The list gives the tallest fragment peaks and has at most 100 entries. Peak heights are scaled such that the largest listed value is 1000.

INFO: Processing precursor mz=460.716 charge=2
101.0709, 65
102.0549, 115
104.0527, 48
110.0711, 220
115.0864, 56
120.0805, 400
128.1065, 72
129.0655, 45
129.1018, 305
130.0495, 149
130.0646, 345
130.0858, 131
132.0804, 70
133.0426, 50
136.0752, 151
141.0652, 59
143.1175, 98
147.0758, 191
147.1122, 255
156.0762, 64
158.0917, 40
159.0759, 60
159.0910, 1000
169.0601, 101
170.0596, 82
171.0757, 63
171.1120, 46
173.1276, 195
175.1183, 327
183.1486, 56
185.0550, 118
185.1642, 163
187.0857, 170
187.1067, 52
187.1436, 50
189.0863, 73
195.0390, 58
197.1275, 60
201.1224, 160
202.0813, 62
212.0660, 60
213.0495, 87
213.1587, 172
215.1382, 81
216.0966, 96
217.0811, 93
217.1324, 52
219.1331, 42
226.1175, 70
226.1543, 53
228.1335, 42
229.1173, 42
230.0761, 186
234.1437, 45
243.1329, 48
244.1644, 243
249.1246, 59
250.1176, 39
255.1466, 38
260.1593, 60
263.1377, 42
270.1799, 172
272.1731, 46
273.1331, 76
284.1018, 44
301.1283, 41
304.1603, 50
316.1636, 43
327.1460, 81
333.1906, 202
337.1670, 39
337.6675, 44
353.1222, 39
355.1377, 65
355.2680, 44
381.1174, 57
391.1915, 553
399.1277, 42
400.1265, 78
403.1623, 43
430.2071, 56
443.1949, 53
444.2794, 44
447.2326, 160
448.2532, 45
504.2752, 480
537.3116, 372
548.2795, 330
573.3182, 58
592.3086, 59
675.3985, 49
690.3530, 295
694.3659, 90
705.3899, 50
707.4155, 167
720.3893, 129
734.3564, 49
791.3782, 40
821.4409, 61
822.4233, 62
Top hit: EGWTNWK
Conf.: firm, 99%
Theoretical neutral mass: 919.4188 Da
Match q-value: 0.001
From protein: alpha-L-fucosidase (LOC116295976, A0A6P8I4V7)
Peak assignments: a1+ at 102.0549 | y1-H2O+ at 129.1018 | y1-NH3+ at 130.0858 | y1+ at 147.1122 | a2+ at 159.0759 | W immonium at 159.0910 | b2-H2O+ at 169.0601 | y2-NH3+ at 316.1636 | y2+ at 333.1906 | b3-H2O+ at 355.1377 | y3-NH3+ at 430.2071 | y3+ at 447.2326 | y4+ at 548.2795 | y5+ at 734.3564 | y6+ at 791.3782

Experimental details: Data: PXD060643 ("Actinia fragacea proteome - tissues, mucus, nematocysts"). organism=Actinia fragacea. Sample conditions: extract: SDT buffer protein extract, trypsin digest. Digestion protease: trypsin. Setup: Q Exactive HF, HCD.